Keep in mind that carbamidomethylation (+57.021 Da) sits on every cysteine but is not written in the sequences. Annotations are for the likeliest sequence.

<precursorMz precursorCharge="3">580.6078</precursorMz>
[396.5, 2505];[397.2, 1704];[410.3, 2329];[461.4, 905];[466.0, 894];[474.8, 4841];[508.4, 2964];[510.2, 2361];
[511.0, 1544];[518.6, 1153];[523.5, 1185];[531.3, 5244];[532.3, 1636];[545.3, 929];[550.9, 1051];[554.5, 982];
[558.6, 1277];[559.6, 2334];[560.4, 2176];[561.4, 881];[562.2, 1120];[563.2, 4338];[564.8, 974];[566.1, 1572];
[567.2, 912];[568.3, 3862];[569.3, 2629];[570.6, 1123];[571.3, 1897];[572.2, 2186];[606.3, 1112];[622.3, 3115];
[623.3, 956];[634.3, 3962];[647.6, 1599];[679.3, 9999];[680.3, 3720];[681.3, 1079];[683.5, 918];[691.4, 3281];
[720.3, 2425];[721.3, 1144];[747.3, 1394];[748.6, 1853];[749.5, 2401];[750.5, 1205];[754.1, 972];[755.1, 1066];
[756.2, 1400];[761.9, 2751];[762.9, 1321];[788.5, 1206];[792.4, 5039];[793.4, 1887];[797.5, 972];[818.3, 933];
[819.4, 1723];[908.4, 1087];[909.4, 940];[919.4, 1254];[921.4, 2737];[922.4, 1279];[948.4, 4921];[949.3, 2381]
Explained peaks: 508.4 is y4, 622.3 is y5 +N, 679.3 is y6 +G, 792.4 is y7 +I, 921.4 is y8 +E, 461.4 is y8++, 568.3 is y10++ +NV, 720.3 is b7, 819.4 is b8 +V, 410.3 is b8++, 948.4 is b9 +E, 474.8 is b9++, 531.3 is b10++ +I, 797.5 is b15++, 623.3 is y5 13C, 680.3 is y6 13C, 721.3 is b7 13C, 793.4 is y7 13C, 922.4 is y8 13C, 949.3 is b9 13C
Rank 1: MTNGAMNVEIGNPTYK 99%
Error: -0.2 ppm; Intensity explained: 47%; Cleavages seen: 8 of 15; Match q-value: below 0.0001; Protein: Prolow-density lipoprotein receptor-related protein 1 (Lrp1, Q91ZX7); Residues: 4460-4475

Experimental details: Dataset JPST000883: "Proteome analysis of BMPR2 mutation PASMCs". The biological source of the sample is Mus musculus. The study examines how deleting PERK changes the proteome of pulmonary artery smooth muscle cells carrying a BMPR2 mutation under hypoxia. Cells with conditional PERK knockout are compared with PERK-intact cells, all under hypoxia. The peptides come from proteins digested with trypsin. For these measurements the instrument was Orbitrap Fusion ETD. Fragment tolerance: 0.5 m/z.